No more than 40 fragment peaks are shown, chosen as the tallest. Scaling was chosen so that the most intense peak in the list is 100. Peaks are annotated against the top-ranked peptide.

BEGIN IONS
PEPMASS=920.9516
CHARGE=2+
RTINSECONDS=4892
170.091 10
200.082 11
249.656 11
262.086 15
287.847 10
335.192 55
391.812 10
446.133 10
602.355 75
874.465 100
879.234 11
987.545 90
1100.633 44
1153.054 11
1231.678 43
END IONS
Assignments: 262.086 (b(2)) | 335.192 (y(3)) | 446.133 (b(4)-NH3) | 602.355 (y(6)) | 874.465 (y(9)) | 987.545 (y(10)) | 1100.633 (y(11)) | 1231.678 (y(12))
Top hit: NM[Oxidation]SNFMIIGNTPAVSTK (high, 90%)
Modified residues: oxidation on M2
Chemical formula: C78H129N21O26S2
Calculated monoisotopic mass: 1839.8859 Da
Share of listed intensity explained: 85%
Bonds covered: 7 of 16
Source protein: N-acetylmuramoyl-L-alanine amidase LytC (lytC, Q02114)
Residues: 292-308
Species: Bacillus subtilis
Precursor neutral mass: 1839.889 Da
Order taken from the database: N1-M2, S3-F5, G9-T11, P12-V14, S15-K17

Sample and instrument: Species listed for the study: Escherichia coli and Bacillus subtilis subsp. subtilis 6051-HGW. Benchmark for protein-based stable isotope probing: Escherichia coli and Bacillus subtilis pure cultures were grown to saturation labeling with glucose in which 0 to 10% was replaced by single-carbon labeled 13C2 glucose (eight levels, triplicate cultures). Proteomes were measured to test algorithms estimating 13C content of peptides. Recorded for this sample: strain: ATCC 6051; material: cells; medium: Bacillus minimal medium with glucose; treatment: glucose-2-13C labeling; dose: 0% 13C2 glucose (natural abundance). Cleaved with trypsin. MS/MS on Q Exactive Plus, fragmentation by HCD.